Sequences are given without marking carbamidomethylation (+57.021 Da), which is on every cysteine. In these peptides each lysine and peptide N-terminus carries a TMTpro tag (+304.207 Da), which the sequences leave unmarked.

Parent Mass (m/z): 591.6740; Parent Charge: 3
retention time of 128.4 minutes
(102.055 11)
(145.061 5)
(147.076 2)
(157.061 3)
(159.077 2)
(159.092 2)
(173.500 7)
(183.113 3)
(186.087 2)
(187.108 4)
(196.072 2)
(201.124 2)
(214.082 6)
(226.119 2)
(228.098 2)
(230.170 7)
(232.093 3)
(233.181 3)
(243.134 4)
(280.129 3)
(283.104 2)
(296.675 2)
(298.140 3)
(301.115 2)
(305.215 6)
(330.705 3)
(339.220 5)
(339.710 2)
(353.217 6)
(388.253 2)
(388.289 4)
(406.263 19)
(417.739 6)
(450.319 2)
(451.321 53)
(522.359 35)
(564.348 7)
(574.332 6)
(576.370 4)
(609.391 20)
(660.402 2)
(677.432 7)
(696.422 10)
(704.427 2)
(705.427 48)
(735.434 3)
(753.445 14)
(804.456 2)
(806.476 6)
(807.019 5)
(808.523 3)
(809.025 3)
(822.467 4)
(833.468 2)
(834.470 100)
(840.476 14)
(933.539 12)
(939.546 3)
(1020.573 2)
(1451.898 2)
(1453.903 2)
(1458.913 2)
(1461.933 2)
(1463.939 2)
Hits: {"TWIEVSGSSAK": "near certain"}
Observed mass: 1772.000 Da | Order not fixed by the main ion series: W2-I3
Fragment assignments:
- y1+, 451.321
- y2+, 522.359
- y3+, 609.391
- y4+, 696.422
- y5+, 753.445
- y6+, 840.476
- y7+, 939.546
- b1+, 406.263
- b3+, 705.427
- b4+, 834.470
- b5+, 933.539
- b6+, 1020.573
- y4-H2O++, 339.710
- y5-H2O+, 735.434
- y6-H2O+, 822.467
- b2-H2O+, 574.332
- a2+, 564.348
- a3+, 677.432
- a4+, 806.476
- int SG, 145.061
- int SA, 159.077
- int VS, 187.108
- int SGS-H2O, 214.082
- int SGS, 232.093
- int IE, 243.134
- immonium E, 102.055
- immonium W, 159.092
- whole tag, 305.215

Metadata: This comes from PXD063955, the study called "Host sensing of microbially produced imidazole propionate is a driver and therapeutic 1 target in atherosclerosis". The sample analysed here came from Mus musculus. The digest was prepared with trypsin. The spectra come from Orbitrap Fusion, and fragmentation was by HCD.